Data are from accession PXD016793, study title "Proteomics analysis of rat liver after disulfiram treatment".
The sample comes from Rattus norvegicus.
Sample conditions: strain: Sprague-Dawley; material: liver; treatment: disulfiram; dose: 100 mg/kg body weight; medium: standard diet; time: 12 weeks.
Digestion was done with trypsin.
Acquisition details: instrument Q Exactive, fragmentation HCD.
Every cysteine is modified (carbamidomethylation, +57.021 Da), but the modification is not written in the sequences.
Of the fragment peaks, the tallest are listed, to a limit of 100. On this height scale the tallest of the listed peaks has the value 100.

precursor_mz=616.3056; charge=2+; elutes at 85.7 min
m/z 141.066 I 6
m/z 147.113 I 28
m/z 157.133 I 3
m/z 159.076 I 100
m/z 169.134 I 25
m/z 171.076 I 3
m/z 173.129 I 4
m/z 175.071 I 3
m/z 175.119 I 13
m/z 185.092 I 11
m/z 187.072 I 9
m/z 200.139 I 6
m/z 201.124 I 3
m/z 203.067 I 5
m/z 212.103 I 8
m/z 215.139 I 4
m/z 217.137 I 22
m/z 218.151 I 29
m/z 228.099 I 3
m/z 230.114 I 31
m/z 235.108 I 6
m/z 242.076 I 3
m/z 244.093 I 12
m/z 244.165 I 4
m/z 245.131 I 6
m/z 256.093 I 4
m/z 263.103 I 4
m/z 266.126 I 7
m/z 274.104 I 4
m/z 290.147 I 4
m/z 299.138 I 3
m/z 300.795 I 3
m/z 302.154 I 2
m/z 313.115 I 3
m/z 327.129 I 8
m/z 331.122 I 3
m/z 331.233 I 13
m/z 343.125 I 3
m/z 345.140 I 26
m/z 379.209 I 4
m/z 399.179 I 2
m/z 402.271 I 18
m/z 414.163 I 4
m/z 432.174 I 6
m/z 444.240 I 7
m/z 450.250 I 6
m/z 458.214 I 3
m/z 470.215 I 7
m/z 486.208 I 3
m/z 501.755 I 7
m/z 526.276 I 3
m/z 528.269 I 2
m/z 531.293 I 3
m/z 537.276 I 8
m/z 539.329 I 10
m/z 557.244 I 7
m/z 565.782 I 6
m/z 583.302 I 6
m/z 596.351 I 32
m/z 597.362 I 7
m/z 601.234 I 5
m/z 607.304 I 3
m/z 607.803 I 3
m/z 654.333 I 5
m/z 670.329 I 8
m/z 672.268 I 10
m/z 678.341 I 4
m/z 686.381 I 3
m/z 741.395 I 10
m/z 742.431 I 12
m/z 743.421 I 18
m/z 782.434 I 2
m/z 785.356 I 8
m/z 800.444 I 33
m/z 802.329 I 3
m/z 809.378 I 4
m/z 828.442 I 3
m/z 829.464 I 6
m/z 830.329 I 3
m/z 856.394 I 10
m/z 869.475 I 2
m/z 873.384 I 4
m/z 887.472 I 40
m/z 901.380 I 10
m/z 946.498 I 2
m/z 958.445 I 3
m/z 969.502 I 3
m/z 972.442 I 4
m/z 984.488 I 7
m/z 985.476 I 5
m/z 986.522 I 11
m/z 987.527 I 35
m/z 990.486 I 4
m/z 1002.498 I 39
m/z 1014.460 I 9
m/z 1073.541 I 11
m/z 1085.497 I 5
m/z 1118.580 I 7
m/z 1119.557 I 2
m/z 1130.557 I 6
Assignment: TGADSGFGHALAK (confident, 99%)
Modified residues: none | Elemental formula: C53H82N16O18 | Theoretical neutral mass: 1230.5993 Da | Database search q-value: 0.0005 | Protein: Estradiol 17-beta-dehydrogenase 2 (Hsd17b2, Q62730) | Peptide ends: one end was not made by the enzyme | Order not shown by the fragments: none
Fragment annotation: 147.113 -> y1, 218.151 -> y2, 331.233 -> y3, 402.271 -> y4, 539.329 -> y5, 596.351 -> y6, 743.421 -> y7, 800.444 -> y8, 887.472 -> y9, 444.240 -> y9++, 1002.498 -> y10, 501.755 -> y10++, 1073.541 -> y11, 537.276 -> y11++, 1130.557 -> y12, 565.782 -> y12++, 159.076 -> b2, 230.114 -> b3, 345.140 -> b4, 432.174 -> b5, 901.380 -> b10, 1014.460 -> b11, 1085.497 -> b12, 200.139 -> y2-H2O, 201.124 -> y2-NH3, 984.488 -> y10-H2O, 985.476 -> y10-NH3, 528.269 -> y11-H2O++, 141.066 -> b2-H2O, 212.103 -> b3-H2O, 327.129 -> b4-H2O, 414.163 -> b5-H2O, 873.384 -> a10, 607.304 -> parent-H2O++, 175.071 -> int(DS-CO), 187.072 -> int(AD), 203.067 -> int(DS), 244.093 -> int(GAD), 256.093 -> int(ADS-H2O), 266.126 -> int(GHA), 274.104 -> int(ADS), 331.122 -> int(GADS), 379.209 -> int(GHAL), 399.179 -> int(GFGH), 607.803 -> parent-H2O++ iso1